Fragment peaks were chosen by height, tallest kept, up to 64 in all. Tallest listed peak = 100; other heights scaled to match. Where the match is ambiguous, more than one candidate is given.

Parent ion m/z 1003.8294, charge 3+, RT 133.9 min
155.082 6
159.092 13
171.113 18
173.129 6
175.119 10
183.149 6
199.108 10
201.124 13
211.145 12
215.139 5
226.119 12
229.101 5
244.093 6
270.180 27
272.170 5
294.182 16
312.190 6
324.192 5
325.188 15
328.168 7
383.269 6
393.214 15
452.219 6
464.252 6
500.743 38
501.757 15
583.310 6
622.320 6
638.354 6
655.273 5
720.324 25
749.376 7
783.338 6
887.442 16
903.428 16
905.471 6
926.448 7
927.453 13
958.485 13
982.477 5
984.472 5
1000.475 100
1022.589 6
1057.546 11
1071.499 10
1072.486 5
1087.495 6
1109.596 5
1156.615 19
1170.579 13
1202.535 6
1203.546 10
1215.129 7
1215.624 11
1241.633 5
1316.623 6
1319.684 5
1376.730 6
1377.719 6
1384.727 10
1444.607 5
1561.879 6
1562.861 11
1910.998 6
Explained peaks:
y_8 903.428
y_8^2 452.219
y_9 1000.475
y_9^2 500.743
y_11 1170.579
y_12 1241.633
b_2 171.113
b_3 270.180
b_4 383.269
b_10 1022.589
y_2-17 201.124
y_9-18 982.477
internal-PQV 325.188
internal-PQVLAE 638.354
internal-PPEAME 655.273
immonium W 159.092
Interpretation: GLVISDPQVLAEC(cam)WAEAGLPPEAMEQAK - good
Modified residues: carbamidomethylation on C13 | Formula: C132H209N33O43S2 | Explained intensity: 42% | Protein's organism: Ruegeria pomeroyi | Order not shown by the fragments: G1-L2, S5-L10, A11-E16, G18-L19, P21-K28

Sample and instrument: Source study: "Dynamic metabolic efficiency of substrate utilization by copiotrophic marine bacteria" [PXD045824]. Species in the dataset: Alteromonas macleodii and Ruegeria pomeroyi DSS-3. Experimental condition: strain: DSS-3; material: cells; medium: acetate. Protein digestion was performed with trypsin. The data come from Orbitrap Fusion.